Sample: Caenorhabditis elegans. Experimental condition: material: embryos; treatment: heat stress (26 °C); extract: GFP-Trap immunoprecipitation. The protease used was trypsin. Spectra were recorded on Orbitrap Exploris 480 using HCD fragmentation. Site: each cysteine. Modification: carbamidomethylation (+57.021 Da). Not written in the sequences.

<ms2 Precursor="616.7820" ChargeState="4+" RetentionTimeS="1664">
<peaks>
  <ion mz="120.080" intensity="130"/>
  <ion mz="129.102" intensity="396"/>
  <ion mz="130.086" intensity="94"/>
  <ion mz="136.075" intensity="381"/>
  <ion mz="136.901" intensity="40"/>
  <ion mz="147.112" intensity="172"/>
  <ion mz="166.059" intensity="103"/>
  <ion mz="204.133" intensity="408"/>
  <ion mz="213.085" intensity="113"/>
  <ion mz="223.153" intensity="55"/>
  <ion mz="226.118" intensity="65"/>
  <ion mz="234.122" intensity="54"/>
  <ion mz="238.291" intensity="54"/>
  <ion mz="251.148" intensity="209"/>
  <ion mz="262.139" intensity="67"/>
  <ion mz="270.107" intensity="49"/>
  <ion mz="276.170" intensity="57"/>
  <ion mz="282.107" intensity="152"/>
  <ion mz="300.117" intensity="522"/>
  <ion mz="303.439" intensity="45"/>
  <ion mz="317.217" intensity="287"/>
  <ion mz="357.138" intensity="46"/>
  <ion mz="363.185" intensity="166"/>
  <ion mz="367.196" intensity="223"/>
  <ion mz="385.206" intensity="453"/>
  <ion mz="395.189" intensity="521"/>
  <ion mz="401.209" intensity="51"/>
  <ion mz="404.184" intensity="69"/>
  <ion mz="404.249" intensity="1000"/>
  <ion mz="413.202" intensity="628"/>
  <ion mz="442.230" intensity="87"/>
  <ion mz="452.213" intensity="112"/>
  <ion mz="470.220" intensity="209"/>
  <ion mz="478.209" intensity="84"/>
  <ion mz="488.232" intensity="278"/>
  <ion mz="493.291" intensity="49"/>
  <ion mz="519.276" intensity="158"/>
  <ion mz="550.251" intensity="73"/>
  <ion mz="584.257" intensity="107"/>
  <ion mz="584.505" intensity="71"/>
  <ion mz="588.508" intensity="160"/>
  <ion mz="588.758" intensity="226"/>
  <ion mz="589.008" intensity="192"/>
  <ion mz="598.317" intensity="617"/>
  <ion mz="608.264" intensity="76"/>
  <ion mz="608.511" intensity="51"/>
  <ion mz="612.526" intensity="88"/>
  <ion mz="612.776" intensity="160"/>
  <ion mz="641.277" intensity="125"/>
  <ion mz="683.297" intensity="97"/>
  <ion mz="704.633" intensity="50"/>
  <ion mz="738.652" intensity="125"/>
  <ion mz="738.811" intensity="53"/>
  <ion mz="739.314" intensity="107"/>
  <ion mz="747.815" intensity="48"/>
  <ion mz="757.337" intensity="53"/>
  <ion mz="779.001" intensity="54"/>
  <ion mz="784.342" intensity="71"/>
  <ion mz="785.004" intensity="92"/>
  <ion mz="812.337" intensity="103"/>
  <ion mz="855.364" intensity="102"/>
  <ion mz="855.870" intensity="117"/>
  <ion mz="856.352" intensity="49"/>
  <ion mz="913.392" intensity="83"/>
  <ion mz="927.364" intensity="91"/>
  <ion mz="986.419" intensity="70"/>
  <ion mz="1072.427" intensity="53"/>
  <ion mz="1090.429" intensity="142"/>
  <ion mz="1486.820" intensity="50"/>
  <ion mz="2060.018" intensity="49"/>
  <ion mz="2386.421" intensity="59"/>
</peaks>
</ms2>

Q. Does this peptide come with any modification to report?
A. No, none to report.

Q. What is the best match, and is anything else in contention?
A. LHNKFDTNEFKYDGNYDTDK
Certainty: almost certain, 99%

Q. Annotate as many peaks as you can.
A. 147.11 [y1 +K], 262.14 [y2 +D], 363.19 [y3 +T], 478.21 [y4 +D], 641.28 [y5 +Y], 812.34 [y7 +GN], 927.36 [y8 +D], 1090.43 [y9 +Y], 683.30 [y11 2+ +FK], 747.82 [y12 2+ +E], 855.36 [y14 2+ +TN], 986.42 [y16 2+ +FD], 738.65 [y18 3+ +NK], 784.34 [y19 3+ +H], 588.51 [y19 4+], 251.15 [b2 +LH], 493.29 [b4 +NK], 550.25 [b9 2+], 129.10 [y1-H2O], 130.09 [y1-NH3], 1072.43 [y9-H2O], 738.81 [y12-H2O 2+], 739.31 [y12-NH3 2+], 223.15 [a2], 612.53 [parent-NH3 4+], 120.08 [F immonium], 136.08 [Y immonium], 588.76 [y19 4+ iso1], 589.01 [y19 4+ iso2], 612.78 [parent-NH3 4+ iso1], 855.87 [y14 2+ iso1]